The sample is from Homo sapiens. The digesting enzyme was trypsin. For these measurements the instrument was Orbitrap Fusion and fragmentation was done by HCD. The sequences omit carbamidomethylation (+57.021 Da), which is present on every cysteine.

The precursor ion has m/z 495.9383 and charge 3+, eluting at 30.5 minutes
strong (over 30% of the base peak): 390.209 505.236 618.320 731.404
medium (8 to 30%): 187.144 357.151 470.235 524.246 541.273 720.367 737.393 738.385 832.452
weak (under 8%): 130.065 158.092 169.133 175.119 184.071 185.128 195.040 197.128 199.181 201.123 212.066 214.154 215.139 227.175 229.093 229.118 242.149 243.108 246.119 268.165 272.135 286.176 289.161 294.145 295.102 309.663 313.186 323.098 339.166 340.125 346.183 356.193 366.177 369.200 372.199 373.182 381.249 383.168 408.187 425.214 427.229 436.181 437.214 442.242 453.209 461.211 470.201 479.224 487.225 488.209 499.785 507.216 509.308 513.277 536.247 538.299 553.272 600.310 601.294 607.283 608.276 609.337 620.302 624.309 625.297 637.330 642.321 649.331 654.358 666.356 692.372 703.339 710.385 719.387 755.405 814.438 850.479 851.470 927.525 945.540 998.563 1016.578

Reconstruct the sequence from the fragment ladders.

Precursor: m/z 495.9383; charge: 3+; neutral mass: 1484.793 Da.

From a start of water plus a proton (19.018), the y ions read from the C-terminal end:
y1 175.119: +156.101 = R
y2 289.161: +114.042 = N
y3 390.209: +101.048 = T
y4 505.236: +115.027 = D
y5 618.320: +113.084 = L/I
y6 731.404: +113.084 = L/I
y7 832.452: +101.048 = T
y8 945.540: +113.088 = L/I
y9 1016.578: +71.038 = A
Between the last y ion and the whole peptide (MH+): 469.22 = a gap of unknown composition

b series, reading in from the N-terminus, initial value a proton (1.007):
b2 229.093: +228.086 = maybe M + P, or N + N; order not shown
b3 357.151: +128.058 = Q
b4 470.235: +113.084 = L/I
b5 541.273: +71.038 = A
b6 654.358: +113.085 = L/I
b7 755.405: +101.047 = T

The steps fix [gap 228.086]QLALTLLDTNR, where a mass stands for residues that they leave open. Any L could be I.

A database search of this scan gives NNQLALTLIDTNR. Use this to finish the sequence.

228.086 = NN (calculated 228.086)
Calculated mass 1484.795 Da; observed 1484.793 Da.

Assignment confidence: almost certain, 99%
Interpreted peaks: 175.119 -> y(1), 289.161 -> y(2), 390.209 -> y(3), 505.236 -> y(4), 618.320 -> y(5), 309.663 -> y(5)^2, 731.404 -> y(6), 832.452 -> y(7), 945.540 -> y(8), 1016.578 -> y(9), 229.093 -> b(2), 357.151 -> b(3), 470.235 -> b(4), 541.273 -> b(5), 654.358 -> b(6), 755.405 -> b(7), 158.092 -> y(1)-NH3, 272.135 -> y(2)-NH3, 372.199 -> y(3)-H2O, 373.182 -> y(3)-NH3, 487.225 -> y(4)-H2O, 488.209 -> y(4)-NH3, 600.310 -> y(5)-H2O, 601.294 -> y(5)-NH3, 814.438 -> y(7)-H2O, 927.525 -> y(8)-H2O, 998.563 -> y(9)-H2O, 499.785 -> y(9)-H2O^2, 212.066 -> b(2)-NH3, 340.125 -> b(3)-NH3, 453.209 -> b(4)-NH3, 524.246 -> b(5)-NH3, 637.330 -> b(6)-NH3, 737.393 -> b(7)-H2O, 738.385 -> b(7)-NH3, 850.479 -> b(8)-H2O, 442.242 -> a(4), 513.277 -> a(5), 185.128 -> int. LA, 187.144 -> int. LT-CO, 197.128 -> int. LT-H2O, 199.181 -> int. LI-CO, 201.123 -> int. ID-CO, 214.154 -> int. QL-CO, 215.139 -> int. LT, 227.175 -> int. LI, 229.118 -> int. ID, 242.149 -> int. QL, 243.108 -> int. NQ, 268.165 -> int. ALT-H2O, 286.176 -> int. ALT, 313.186 -> int. QLA, 356.193 -> int. NQL, 427.229 -> int. NQLA